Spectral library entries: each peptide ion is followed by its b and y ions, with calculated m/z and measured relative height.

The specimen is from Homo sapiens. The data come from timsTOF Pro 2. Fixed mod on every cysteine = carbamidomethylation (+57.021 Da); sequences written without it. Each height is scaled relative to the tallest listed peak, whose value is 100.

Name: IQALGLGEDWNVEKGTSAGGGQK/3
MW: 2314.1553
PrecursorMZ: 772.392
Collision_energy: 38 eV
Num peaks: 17
242.150 87 b2
313.187 94 b3
517.273 48 y6
596.377 81 b6
604.305 62 y7
709.855 16 y14^2
762.374 89 y9
767.368 17 y15^2
831.890 100 y16^2
860.400 35 y17^2
945.453 48 y19^2
1001.995 84 y20^2
1019.512 33 y11
1037.514 60 y21^2
1085.032 35 b22^2
1118.580 17 y12
1232.623 65 y13

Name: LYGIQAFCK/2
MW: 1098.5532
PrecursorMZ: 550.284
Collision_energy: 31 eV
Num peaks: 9
277.155 25 b2
307.143 75 y2
334.176 39 b3
454.212 49 y3
525.249 66 y4
653.308 100 y5
766.392 11 y6
823.413 42 y7
986.476 37 y8

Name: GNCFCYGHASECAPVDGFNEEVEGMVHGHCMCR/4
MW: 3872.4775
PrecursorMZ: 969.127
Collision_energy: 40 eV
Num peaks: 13
332.102 12 b3
594.238 100 y9^2
687.270 38 y11^2
736.804 62 y12^2
806.292 52 b14^2
922.868 61 y15^2
957.360 52 y7
1024.913 25 y17^2
1082.427 68 y18^2
1154.414 27 b10
1180.487 36 y20^2
1443.487 38 b12
1514.525 12 b13

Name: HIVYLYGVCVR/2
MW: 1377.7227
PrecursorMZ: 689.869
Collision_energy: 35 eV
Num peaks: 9
251.150 90 b2
350.219 24 b3
513.282 24 b4
590.308 55 y5
866.455 24 y7
1029.519 90 y8
1128.587 64 y9
1204.618 26 b10
1241.671 100 y10

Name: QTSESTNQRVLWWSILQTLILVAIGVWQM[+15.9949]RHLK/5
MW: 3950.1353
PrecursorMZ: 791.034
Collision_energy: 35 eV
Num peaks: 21
566.273 22 b10^2
585.814 57 y9^2
622.815 24 b11^2
642.356 72 y10^2
677.874 40 y11^2
727.408 27 y12^2
783.951 54 y13^2
808.894 61 b13^2
840.493 100 y14^2
852.410 28 b14^2
897.035 90 y15^2
947.558 58 y16^2
1011.588 31 y17^2
1032.470 12 b9
1068.130 35 y18^2
1080.048 13 b18^2
1168.188 45 y20^2
1170.620 46 y9
1244.623 13 b11
1283.704 11 y10
1354.741 13 y11

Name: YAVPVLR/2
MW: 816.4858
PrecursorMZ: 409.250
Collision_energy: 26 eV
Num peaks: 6
235.108 9 b2
288.203 26 y2
387.271 13 y3
484.324 100 y4
583.393 40 y5
654.430 25 y6

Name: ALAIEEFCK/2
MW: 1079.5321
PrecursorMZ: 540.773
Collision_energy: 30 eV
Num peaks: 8
256.166 17 b3
307.143 20 y2
454.212 53 y3
583.254 100 y4
712.297 59 y5
825.381 24 y6
896.418 37 y7
1009.502 28 y8

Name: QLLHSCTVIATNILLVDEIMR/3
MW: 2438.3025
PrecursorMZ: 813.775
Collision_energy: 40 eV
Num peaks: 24
242.150 27 b2
420.705 47 b7^2
470.239 79 b8^2
492.293 11 b4
526.781 13 b9^2
548.286 27 y4
551.320 29 y9^2
562.300 100 b10^2
612.824 71 b11^2
663.313 51 y5
726.387 37 b13^2
739.356 11 b6
762.381 72 y6
850.984 11 y15^2
875.466 68 y7
939.472 27 b8
988.550 33 y8
1052.556 25 b9
1101.634 26 y9
1123.593 27 b10
1215.677 11 y10
1224.641 13 b11
1316.724 11 y11
1338.683 48 b12

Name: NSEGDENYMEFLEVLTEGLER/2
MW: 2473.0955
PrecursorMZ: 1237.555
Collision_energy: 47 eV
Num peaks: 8
304.162 100 y2
331.125 75 b3
603.310 76 y5
704.357 40 y6
817.441 24 y7
916.510 36 y8
1045.552 18 y9
1158.636 18 y10

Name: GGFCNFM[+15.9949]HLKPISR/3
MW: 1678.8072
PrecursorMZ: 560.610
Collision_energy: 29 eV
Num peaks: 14
357.237 51 y6^2
375.235 19 y3
422.149 21 b4
425.767 18 y7^2
472.288 100 y4
499.284 24 y8^2
572.818 42 y9^2
600.383 50 y5
629.840 73 y10^2
709.855 48 y11^2
713.467 32 y6
783.389 20 y12^2
850.526 20 y7
1080.439 8 b9

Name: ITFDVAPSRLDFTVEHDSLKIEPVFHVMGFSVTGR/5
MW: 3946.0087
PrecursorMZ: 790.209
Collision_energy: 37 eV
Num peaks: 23
215.139 22 b2
477.234 19 b4
494.267 21 b9^2
545.777 100 y10^2
619.311 44 y11^2
647.340 32 b6
666.357 20 y6
717.372 55 y13^2
723.378 58 y7
744.393 48 b7
781.893 12 y14^2
838.435 72 y15^2
854.419 24 y8
902.482 12 y16^2
953.487 59 y9
959.024 23 y17^2
1002.540 19 y18^2
1015.995 22 b18^2
1090.546 54 y10
1128.583 10 y20^2
1193.126 26 b21^2
1497.772 21 b26^2
1562.778 10 y14

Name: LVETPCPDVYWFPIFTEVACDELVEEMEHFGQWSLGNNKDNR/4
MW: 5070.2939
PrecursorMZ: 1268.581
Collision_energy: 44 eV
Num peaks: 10
443.250 100 b4
700.333 17 b6
1011.482 16 b9
1266.582 14 y21^2
1324.096 14 y22^2
1388.667 30 y12
1439.630 75 y24^2
1489.164 30 y25^2
1507.693 17 b12
1604.209 68 y27^2